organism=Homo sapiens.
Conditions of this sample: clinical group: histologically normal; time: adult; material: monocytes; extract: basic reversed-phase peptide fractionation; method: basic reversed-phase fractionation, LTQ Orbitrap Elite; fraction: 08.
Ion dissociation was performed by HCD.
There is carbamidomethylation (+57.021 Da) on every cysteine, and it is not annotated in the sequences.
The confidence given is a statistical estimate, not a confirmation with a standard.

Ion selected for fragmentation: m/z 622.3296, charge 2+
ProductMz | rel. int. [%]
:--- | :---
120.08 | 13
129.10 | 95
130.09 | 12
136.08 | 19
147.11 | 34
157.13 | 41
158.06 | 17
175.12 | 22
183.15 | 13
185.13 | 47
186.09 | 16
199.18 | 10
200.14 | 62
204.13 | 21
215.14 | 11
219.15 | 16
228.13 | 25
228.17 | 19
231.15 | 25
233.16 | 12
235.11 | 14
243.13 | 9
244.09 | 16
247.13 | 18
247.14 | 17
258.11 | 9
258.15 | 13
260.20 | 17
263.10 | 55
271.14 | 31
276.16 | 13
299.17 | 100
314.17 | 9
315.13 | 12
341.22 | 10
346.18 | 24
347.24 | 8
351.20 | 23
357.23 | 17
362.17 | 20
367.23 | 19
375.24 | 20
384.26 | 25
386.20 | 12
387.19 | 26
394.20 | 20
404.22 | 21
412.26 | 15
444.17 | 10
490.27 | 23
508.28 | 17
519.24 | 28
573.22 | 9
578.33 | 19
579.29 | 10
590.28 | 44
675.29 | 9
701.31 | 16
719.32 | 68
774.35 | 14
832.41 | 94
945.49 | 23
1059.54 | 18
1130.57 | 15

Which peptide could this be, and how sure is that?
LANILEADQEK (confidence 0.99)

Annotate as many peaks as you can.
y1-18: 129.10
y1-17: 130.09
y1: 147.11
a2: 157.13
b2: 185.13
int AN: 186.09
int NI-28: 200.14
int LE-28: 215.14
int NI: 228.13
int LE: 243.13
int DQ: 244.09
int QE: 258.11
y2-18: 258.15
y2: 276.16
b3: 299.17
int LEA: 314.17
int ADQ: 315.13
int NIL: 341.22
a4: 384.26
y3-18: 386.20
y3-17: 387.19
y3: 404.22
b4: 412.26
int EADQ: 444.17
y4: 519.24
y5: 590.28
y6-18: 701.31
y6: 719.32
y7: 832.41
y8: 945.49
y9: 1059.54
y10: 1130.57

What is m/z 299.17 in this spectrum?
The peak at m/z 299.17 is the ion b3, which here means the first 3 residues (LAN), charge 1+.